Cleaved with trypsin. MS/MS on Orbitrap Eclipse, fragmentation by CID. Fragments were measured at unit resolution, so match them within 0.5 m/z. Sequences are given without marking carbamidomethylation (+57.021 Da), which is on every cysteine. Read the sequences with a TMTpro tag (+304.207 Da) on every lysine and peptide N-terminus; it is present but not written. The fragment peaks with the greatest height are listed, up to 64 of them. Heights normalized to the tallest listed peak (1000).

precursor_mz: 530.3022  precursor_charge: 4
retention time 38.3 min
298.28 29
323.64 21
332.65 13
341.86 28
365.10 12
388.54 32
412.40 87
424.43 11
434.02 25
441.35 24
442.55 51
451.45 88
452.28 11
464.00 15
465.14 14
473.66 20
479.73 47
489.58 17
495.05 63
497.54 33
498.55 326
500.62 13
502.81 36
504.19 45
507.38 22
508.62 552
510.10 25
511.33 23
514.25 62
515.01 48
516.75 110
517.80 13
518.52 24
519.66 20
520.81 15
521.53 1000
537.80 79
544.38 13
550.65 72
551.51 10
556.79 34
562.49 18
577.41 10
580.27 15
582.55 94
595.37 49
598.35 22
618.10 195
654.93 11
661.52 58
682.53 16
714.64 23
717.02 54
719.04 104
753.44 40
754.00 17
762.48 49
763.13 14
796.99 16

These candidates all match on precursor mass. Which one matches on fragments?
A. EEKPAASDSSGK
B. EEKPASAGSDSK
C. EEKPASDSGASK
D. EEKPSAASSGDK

Answer: A
Match counts for b and y ions: 18 for A, 9 for B, 8 for C and 8 for D.

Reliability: 99%
Peak annotations:
451.45	y1
452.28	y1 iso1
498.55	b3 2+
508.62	y2
582.55	b5 2+
595.37	y3
618.10	b6 2+
661.52	b7 2+
719.04	b8 2+
762.48	b9 2+